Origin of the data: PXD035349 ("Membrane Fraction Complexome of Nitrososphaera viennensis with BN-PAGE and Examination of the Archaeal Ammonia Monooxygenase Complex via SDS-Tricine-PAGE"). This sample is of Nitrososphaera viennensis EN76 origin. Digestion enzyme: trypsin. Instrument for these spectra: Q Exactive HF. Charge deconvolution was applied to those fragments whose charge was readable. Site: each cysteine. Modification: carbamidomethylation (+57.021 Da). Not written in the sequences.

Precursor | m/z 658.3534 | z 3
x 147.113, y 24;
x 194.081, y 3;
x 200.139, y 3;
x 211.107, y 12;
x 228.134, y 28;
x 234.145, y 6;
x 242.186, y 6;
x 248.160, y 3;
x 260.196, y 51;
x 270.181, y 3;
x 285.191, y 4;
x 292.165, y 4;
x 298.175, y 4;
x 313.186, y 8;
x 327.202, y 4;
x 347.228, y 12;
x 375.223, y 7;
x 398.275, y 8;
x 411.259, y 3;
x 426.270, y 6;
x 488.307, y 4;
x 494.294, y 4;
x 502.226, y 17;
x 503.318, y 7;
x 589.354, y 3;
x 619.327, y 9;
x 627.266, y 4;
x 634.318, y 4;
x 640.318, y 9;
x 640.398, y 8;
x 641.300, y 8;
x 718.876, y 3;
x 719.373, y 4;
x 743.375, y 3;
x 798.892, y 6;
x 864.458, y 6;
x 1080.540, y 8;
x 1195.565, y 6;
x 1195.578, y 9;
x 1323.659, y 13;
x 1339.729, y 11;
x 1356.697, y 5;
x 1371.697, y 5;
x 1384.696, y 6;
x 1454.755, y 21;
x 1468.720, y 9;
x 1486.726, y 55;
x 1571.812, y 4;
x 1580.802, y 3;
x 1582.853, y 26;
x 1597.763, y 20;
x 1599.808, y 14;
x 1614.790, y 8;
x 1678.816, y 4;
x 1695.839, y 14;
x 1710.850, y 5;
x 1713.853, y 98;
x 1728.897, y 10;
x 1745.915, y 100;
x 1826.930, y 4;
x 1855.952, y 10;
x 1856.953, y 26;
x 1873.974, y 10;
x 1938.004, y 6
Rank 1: VQYKDSLREQHTLDIK
Match probability: 0.99
Could also be: none
Modifications: none
Theoretical neutral mass: 1972.0378 Da
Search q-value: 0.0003
Organism: Nitrososphaera viennensis
Ion assignments: {"147.113": "y1", "200.139": "a2", "211.107": "b2-NH3", "228.134": "b2", "242.186": "y2-H2O", "260.196": "y2", "292.165": "internal YK", "375.223": "y3", "488.307": "y4", "589.354": "y5", "634.318": "b5", "718.876": "y12-H2O++", "719.373": "y12-NH3++", "743.375": "b12++", "864.458": "y14-H2O++", "1339.729": "y11", "1356.697": "a11", "1384.696": "b11", "1454.755": "y12", "1468.720": "b12-NH3", "1580.802": "b13-H2O", "1582.853": "y13", "1695.839": "b14-H2O", "1713.853": "b14", "1728.897": "y14-NH3", "1745.915": "y14", "1826.930": "b15", "1855.952": "y15-H2O", "1856.953": "y15-NH3", "1873.974": "y15"}